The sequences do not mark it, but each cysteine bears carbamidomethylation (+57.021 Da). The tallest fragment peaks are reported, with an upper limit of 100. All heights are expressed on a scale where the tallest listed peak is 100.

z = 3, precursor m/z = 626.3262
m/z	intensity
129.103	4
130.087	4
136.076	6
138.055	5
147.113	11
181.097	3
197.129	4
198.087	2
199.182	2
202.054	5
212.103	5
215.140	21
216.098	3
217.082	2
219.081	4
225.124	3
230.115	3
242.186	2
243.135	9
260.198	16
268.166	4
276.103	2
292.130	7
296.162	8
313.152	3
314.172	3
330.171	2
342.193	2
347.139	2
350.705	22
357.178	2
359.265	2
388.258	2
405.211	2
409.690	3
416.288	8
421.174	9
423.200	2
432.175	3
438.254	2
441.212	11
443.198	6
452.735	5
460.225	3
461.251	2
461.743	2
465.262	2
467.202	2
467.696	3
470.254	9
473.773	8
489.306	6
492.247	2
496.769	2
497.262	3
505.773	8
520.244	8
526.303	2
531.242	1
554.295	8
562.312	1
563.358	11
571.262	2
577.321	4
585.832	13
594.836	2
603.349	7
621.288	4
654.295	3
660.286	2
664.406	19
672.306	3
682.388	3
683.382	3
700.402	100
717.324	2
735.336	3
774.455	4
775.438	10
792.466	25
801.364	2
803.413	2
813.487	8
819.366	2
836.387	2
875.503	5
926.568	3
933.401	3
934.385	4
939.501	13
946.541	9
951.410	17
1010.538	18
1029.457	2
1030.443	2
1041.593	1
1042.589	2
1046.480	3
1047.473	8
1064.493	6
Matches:
1) YQEVTNTDLIPNTQIK: 0.99
Modifications: none
Elemental formula: C82H133N21O29
Calculated monoisotopic mass: 1875.9578 Da
Taxon: Homo sapiens
Precursor neutral mass: 1875.957 Da
Order taken from the database: Y1-Q2
Peak identities: y1 +K at 147.113 | y2 +I at 260.198 | y3 +Q at 388.258 | y4 +T at 489.306 | y5 +N at 603.349 | y6 +P at 700.402 | y6^2 at 350.705 | y7 +I at 813.487 | y8 +L at 926.568 | y9 +D at 1041.593 | b2 +YQ at 292.130 | b3 +E at 421.174 | b4 +V at 520.244 | b5 +T at 621.288 | b6 +N at 735.336 | b7 +T at 836.387 | b8 +D at 951.410 | b9 +L at 1064.493 | y1-H2O at 129.103 | y1-NH3 at 130.087 | y2-H2O at 242.186 | y6-H2O at 682.388 | y6-NH3 at 683.382 | y6-NH3^2 at 342.193 | b6-H2O at 717.324 | b8-H2O at 933.401 | b8-NH3 at 934.385 | b9-H2O at 1046.480 | b9-NH3 at 1047.473 | a4 at 492.247 | int(TN-H2O) at 198.087 | int(PN) at 212.103 | int(TN) at 216.098 | int(TD) at 217.082 | int(TQ) at 230.115 | int(PNT) at 313.152 | int(QEV) at 357.178 | int(TNTD) at 432.175 | int(PNTQ) at 441.212 | int(PNTQI) at 554.295 | immonium Y at 136.076 | y9 iso1 at 1042.589

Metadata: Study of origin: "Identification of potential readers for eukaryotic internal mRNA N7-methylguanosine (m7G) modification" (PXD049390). Organism(s): Homo sapiens. Sample conditions: strain: HepG2; material: cell lysate; extract: biotinylated RNA probe streptavidin pull-down; fraction: gel band 04. The sample was digested using trypsin. Which instrument? Orbitrap Fusion Lumos.